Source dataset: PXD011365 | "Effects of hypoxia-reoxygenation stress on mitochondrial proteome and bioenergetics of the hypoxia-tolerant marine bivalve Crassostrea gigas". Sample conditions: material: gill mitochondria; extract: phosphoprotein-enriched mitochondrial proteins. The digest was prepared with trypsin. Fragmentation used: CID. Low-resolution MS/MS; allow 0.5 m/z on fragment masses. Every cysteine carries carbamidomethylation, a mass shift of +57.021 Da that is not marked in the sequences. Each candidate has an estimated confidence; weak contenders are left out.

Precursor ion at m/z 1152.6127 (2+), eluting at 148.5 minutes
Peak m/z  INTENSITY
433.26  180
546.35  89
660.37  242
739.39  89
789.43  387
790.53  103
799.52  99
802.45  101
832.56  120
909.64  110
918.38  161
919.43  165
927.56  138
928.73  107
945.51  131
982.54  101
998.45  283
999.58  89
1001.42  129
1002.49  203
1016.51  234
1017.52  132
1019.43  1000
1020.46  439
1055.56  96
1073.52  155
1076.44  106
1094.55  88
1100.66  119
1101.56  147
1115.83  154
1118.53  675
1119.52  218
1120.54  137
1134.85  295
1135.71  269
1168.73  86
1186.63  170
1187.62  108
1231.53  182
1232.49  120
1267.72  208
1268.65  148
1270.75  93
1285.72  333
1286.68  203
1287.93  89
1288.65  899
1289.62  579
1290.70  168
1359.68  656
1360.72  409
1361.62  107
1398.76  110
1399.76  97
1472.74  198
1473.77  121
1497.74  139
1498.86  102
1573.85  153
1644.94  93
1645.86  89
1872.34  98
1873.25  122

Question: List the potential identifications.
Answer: VFLTAAQTLAGLVTEENLSNGR (0.99)

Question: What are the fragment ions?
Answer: 1019.43 [y9], 1288.65 [y12], 1118.53 [y10], 1359.68 [y13], 1289.62 [y12 13C], 1020.46 [y9 13C], 1360.72 [y13 13C], 789.43 [y7], 1285.72 [b13], 998.45 [b10-H2O], 660.37 [y6], 1016.51 [b10], 1119.52 [y10 13C], 1267.72 [b13-H2O], 1002.49 [y9-NH3], 1286.68 [b13 13C], 1472.74 [y14], 1231.53 [y11], 433.26 [y4 or a4], 1186.63 [b12], 918.38 [y8], 1073.52 [b11], 1573.85 [y15], 1101.56 [y10-NH3], 1497.74 [b15-H2O], 927.56 [b9-H2O], 1017.52 [b10 13C], 945.51 [b9], 1001.42 [y9-H2O], 1473.77 [y14 13C], 832.56 [b8], 1232.49 [y11 13C], 1187.62 [b12 13C], 790.53 [y7 13C], 1498.86 [b15-H2O 13C], 1055.56 [b11-H2O], 1644.94 [b16], 1645.86 [b16 13C], 546.35 [y5], 1168.73 [b12-H2O]

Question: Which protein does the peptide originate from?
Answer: Malic enzyme (A0A8W8JA78), residues 520 to 541; number of other genes with the same peptide: 2.

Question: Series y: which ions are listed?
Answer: y5, y6, y7, y8, y9, y10, y11, y12, y13, y14 and y15.

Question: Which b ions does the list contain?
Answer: b8, b9, b10, b11, b12, b13 and b16.